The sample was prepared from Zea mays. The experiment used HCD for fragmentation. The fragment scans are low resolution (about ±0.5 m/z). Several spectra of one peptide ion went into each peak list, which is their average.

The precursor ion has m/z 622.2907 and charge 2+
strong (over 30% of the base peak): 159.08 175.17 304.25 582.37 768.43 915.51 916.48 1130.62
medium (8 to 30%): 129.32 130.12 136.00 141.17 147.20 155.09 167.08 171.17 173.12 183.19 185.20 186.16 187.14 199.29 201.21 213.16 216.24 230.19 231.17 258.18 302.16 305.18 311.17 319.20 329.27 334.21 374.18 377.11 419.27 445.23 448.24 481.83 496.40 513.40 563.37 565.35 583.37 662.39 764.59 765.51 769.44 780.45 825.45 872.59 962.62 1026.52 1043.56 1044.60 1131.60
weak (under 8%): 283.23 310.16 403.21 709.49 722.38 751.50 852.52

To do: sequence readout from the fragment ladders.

A neutral mass of 1242.567 Da follows from the precursor at m/z 622.2907 with charge 2+.

y series, reading in from the C-terminus, initial value water plus a proton (19.018):
y1 175.17: +156.15 = R
y2 304.25: +129.08 = E
y3 419.27: +115.02 = D
y4 582.37: +163.10 = Y
y5 768.43: +186.06 = W
y6 915.51: +147.08 = F
y7 1043.56: +128.05 = K/Q
y8 1130.62: +87.06 = S
Last y ion to MH+: 112.95 = L/I

b-ion ladder, read starting at the N-terminus, from a single proton (1.007):
b2 201.21: +200.20 = a gap (could be A + E, or C + P, or L/I + S, or T + V, in either order)
b3 329.27: +128.06 = K/Q
b5 662.39: +333.12 = a gap (could be F + W, or M(+15.99) + W, in either order)
b6 825.45: +163.06 = Y
(MH+ - H2O) less the final b ion: 400.11 = residues left unassigned

Peptide: LSQFWYDER | calculated mass: 1242.567 Da. These steps cannot tell L from I or K from Q.

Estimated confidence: 99%
Marked peaks: [(159.08, "imm W"), (173.12, "a2"), (175.17, "y1"), (183.19, "b2-H2O"), (201.21, "b2"), (304.25, "y2"), (311.17, "b3-H2O"), (329.27, "b3"), (419.27, "y3"), (565.35, "y4-NH3"), (582.37, "y4"), (583.37, "y4 M+1"), (662.39, "b5"), (751.50, "y5-NH3"), (768.43, "y5"), (769.44, "y5 M+1"), (825.45, "b6"), (915.51, "y6"), (916.48, "y6 M+1"), (1026.52, "y7-NH3"), (1043.56, "y7"), (1044.60, "y7 M+1"), (1130.62, "y8"), (1131.60, "y8 M+1")]